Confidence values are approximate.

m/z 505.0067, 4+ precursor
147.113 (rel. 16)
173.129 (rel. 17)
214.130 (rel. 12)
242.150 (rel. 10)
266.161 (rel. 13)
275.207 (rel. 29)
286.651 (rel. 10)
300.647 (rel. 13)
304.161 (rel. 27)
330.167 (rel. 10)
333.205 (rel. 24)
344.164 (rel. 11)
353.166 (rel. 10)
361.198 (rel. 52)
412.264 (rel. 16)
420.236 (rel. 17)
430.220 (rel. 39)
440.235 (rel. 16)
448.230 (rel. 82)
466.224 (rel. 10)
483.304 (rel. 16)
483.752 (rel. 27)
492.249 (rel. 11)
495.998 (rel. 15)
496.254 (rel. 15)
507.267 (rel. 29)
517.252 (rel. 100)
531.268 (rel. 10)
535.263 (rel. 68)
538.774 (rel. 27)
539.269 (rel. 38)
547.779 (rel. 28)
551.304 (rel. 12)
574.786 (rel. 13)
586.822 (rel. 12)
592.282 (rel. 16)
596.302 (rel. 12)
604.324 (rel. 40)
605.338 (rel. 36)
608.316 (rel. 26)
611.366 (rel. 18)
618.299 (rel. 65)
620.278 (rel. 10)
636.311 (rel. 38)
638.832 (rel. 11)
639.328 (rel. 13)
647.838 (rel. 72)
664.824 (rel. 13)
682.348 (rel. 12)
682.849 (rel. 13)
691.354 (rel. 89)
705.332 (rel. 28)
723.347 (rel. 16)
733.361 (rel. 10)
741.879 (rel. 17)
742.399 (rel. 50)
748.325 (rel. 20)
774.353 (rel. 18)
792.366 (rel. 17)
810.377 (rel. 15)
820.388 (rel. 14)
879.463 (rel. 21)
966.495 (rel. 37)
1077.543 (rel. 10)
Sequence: RGFSSTSSLQSHMQAHKK (prob. 0.99)
Modifications: none | Chemical formula: C84H137N29O27S | Calculated monoisotopic mass: 2015.9959 Da | Precursor mass error: +0.9 ppm | Protein: Zinc finger protein 423 (ZNF423, Q2M1K9) | Taxon: Homo sapiens | Order not shown by the fragments: R1-G2
Fragment matches: b5-H2O 517.252 | y12^2 691.354 | b4 448.230 | y11^2 647.838 | b5 535.263 | b6-H2O 618.299 | b3 361.198 | y6 742.399 | y10^2 604.324 | b4-H2O 430.220 | y9-NH3^2 539.269 | b6 636.311 | y8 966.495 | a5 507.267 | y2 275.207 | b7-H2O 705.332 | y9^2 547.779 | y8^2 483.752 | y9-H2O^2 538.774 | a6 608.316 | a3 333.205 | y7 879.463 | y5 611.366 | a4 420.236 | y13^2 741.879 | b8-H2O 792.366 | y1 147.113 | y3 412.264 | y4 483.304 | y7^2 440.235 | b7 723.347 | b8 810.377 | int HK 266.161 | y11-NH3^2 639.328 | y12-H2O^2 M+1 682.849 | y12-H2O^2 682.348 | b2 214.130 | y11-H2O^2 638.832 | y13-NH3^2 733.361 | b7-H2O^2 353.166 | int LQ 242.150

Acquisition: Source species: Homo sapiens. The proteins had been digested by trypsin. Precursor fragmentation: HCD.